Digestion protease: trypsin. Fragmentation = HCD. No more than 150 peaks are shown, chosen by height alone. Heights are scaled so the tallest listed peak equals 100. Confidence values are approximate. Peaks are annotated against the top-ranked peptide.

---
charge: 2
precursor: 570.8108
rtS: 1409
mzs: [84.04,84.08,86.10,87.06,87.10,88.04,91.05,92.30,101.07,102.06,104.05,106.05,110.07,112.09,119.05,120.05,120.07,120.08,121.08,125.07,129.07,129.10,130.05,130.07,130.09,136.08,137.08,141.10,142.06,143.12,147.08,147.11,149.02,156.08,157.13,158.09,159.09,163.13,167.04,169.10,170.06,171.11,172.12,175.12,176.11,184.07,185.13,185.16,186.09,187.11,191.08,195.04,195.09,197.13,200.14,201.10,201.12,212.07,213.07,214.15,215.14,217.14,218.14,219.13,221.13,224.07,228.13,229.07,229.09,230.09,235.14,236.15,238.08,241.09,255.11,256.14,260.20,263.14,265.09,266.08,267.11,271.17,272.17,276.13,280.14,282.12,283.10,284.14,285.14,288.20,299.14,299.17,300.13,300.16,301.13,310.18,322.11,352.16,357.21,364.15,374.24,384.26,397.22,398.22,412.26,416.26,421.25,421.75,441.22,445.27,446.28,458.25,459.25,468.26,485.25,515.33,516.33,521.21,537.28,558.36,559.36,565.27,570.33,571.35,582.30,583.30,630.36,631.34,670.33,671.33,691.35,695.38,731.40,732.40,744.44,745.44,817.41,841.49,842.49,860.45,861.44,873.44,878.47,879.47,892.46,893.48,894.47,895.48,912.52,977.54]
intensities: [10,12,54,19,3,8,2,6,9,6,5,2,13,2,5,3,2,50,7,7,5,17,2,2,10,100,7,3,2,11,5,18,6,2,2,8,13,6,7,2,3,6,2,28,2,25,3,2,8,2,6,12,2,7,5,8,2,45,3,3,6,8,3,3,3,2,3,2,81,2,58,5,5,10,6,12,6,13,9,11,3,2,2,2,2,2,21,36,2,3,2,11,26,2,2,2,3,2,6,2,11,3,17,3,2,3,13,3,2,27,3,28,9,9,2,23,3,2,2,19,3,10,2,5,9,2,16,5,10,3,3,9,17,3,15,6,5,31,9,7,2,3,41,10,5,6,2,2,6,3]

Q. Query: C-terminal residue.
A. K (lysine).

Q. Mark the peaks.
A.
  147.11 y1+
  260.20 y2+
  374.24 y3+
  445.27 y4+
  558.36 y5+
  744.44 y6+
  841.49 y7+
  421.25 y7++
  912.52 y8+
  229.09 b2+
  300.13 b3+
  129.10 y1-H2O+
  130.09 y1-NH3+
  357.21 y3-NH3+
  212.07 b2-NH3+
  282.12 b3-H2O+
  283.10 b3-NH3+
  87.06 a1+
  201.10 a2+
  299.17 internal-LAN
  397.22 internal-PWL
  412.26 internal-LANI
  468.26 internal-APWL
  485.25 internal-WLAN
  582.30 internal-PWLAN
  695.38 internal-PWLANI
  84.08 imm K-NH3
  86.10 imm L/I
  159.09 imm W
  87.10 imm L/I iso1
  213.07 b2-NH3+ iso1
  230.09 b2+ iso1
  301.13 b3+ iso1
  421.75 y7++ iso1
  446.28 y4+ iso1
  559.36 y5+ iso1
  583.30 internal-PWLAN iso1
  745.44 y6+ iso1
  842.49 y7+ iso1

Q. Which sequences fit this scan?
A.
1) NNAPWLANIK | 99%

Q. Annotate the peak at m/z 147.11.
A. m/z 147.11 is labelled y1+, which refers to the last residue (K), charge 1+.